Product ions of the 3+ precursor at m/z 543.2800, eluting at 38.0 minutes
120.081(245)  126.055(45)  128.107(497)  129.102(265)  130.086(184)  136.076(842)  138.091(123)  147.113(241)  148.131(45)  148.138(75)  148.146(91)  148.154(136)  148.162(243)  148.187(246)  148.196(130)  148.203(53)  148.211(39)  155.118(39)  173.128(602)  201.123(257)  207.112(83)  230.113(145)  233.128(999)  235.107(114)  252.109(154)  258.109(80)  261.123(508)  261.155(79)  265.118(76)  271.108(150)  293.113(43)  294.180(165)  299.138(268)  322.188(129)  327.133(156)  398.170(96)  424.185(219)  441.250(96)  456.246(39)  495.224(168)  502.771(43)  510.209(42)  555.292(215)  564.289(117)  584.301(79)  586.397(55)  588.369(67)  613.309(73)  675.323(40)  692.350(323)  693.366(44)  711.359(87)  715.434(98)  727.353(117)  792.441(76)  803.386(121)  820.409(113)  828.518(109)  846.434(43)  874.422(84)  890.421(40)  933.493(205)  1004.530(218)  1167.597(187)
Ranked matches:
  VTPYYALQHNFFK (0.99)
Modifications: none; Chemical formula: C80H110N18O19; Precursor error: -0.8 ppm; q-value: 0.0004; Observed mass: 1626.818 Da
Interpreted peaks:
120.081(245)[imm. F]  126.055(45)[unassigned]  128.107(497)[unassigned]  129.102(265)[y1-18]  130.086(184)[y1-17]  136.076(842)[imm. Y]  138.091(123)[unassigned]  147.113(241)[y1]  148.131(45)[unassigned]  148.138(75)[unassigned]  148.146(91)[unassigned]  148.154(136)[unassigned]  148.162(243)[unassigned]  148.187(246)[unassigned]  148.196(130)[unassigned]  148.203(53)[unassigned]  148.211(39)[unassigned]  155.118(39)[unassigned]  173.128(602)[a2]  201.123(257)[b2]  207.112(83)[unassigned]  230.113(145)[unassigned]  233.128(999)[unassigned]  235.107(114)[unassigned]  252.109(154)[unassigned]  258.109(80)[unassigned]  261.123(508)[unassigned]  261.155(79)[unassigned]  265.118(76)[unassigned]  271.108(150)[unassigned]  293.113(43)[unassigned]  294.180(165)[y2]  299.138(268)[unassigned]  322.188(129)[unassigned]  327.133(156)[unassigned]  398.170(96)[internal YYA]  424.185(219)[internal PYY]  441.250(96)[y3]  456.246(39)[unassigned]  495.224(168)[internal PYYA]  502.771(43)[y8(2+)]  510.209(42)[unassigned]  555.292(215)[y4]  564.289(117)[unassigned]  584.301(79)[y9(2+)]  586.397(55)[unassigned]  588.369(67)[unassigned]  613.309(73)[unassigned]  675.323(40)[y5-17]  692.350(323)[y5]  693.366(44)[unassigned]  711.359(87)[unassigned]  715.434(98)[unassigned]  727.353(117)[unassigned]  792.441(76)[unassigned]  803.386(121)[y6-17]  820.409(113)[y6]  828.518(109)[unassigned]  846.434(43)[unassigned]  874.422(84)[unassigned]  890.421(40)[unassigned]  933.493(205)[y7]  1004.530(218)[y8]  1167.597(187)[y9]

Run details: The digest was prepared with trypsin. Acquisition was done on Orbitrap Fusion.